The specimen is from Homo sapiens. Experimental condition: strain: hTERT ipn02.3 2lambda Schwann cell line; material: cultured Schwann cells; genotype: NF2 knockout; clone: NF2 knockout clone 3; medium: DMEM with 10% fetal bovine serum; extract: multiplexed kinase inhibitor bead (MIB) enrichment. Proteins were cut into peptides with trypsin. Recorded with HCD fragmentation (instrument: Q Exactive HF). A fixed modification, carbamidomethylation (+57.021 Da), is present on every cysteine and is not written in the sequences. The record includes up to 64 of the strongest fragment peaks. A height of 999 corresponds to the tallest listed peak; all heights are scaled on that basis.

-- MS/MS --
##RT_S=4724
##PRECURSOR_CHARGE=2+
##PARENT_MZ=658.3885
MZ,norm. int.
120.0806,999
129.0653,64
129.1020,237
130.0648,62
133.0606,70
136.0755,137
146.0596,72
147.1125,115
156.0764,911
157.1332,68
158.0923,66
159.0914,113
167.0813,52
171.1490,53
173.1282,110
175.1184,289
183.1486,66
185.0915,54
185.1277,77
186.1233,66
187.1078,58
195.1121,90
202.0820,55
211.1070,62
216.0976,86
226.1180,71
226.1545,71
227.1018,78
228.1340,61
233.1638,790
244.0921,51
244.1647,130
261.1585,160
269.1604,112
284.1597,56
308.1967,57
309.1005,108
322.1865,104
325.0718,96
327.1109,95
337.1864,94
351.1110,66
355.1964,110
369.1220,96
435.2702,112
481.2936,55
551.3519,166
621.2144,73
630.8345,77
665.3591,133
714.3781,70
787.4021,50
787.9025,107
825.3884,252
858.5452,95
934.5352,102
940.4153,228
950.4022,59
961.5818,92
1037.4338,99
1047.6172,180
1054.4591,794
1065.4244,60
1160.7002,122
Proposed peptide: KPEPQVLAALLH - likely
Precursor neutral mass: 1314.762 Da
Ion assignments:
y1	156.0764
b10	1047.6172
b11	1160.7002
y2	269.1604
y4-H2O	435.2702
b3	355.1964
b9	934.5352
b3-H2O	337.1864
y9	961.5818
b2	226.1545
y9++	481.2936